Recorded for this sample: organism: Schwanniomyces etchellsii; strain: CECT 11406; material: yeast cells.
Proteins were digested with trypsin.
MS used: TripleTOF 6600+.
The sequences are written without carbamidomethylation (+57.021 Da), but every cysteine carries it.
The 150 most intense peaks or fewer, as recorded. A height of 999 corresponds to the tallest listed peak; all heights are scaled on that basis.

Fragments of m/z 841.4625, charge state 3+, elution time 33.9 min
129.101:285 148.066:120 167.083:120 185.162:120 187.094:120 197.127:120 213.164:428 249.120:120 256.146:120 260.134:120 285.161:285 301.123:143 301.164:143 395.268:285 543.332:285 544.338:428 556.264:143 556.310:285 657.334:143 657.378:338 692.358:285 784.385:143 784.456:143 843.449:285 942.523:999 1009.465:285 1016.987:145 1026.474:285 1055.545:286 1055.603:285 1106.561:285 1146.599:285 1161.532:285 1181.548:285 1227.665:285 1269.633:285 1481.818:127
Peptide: VLVTIERENLQDAVVWNPWIK
Confidence: 90%
Theoretical neutral mass: 2521.3693 Da
Bonds covered: 8 of 20
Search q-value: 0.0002
Marked peaks: 543.332 = y4+, 657.378 = y5+, 843.449 = y6+, 942.523 = y7+, 1227.665 = y10+, 1055.545 = y17++, 213.164 = b2+, 1481.818 = b13+, 1146.599 = y19-H2O++, 395.268 = b4-H2O+, 185.162 = a2+